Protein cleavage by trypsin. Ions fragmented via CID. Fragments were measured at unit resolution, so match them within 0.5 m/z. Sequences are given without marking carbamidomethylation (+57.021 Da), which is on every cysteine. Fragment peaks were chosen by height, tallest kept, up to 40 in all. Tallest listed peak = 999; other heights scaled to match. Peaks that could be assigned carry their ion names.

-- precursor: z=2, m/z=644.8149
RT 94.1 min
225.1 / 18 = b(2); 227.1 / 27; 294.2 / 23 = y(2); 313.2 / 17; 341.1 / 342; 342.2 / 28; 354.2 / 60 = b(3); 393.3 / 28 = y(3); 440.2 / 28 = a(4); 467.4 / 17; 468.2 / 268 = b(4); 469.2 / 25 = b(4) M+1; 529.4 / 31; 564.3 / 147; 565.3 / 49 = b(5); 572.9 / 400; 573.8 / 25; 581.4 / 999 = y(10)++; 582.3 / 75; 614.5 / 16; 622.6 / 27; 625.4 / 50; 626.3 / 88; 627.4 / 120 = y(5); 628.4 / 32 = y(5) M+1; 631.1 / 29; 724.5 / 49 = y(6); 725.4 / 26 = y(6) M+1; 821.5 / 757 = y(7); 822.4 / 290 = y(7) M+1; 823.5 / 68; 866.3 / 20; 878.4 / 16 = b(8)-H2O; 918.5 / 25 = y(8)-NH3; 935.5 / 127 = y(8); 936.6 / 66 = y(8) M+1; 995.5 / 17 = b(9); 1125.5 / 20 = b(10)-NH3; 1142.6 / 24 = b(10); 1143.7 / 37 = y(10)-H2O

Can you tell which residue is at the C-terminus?
The residue is lysine (K).

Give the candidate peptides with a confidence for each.
(fo)-VPENPPSM(ox)VFK [strong]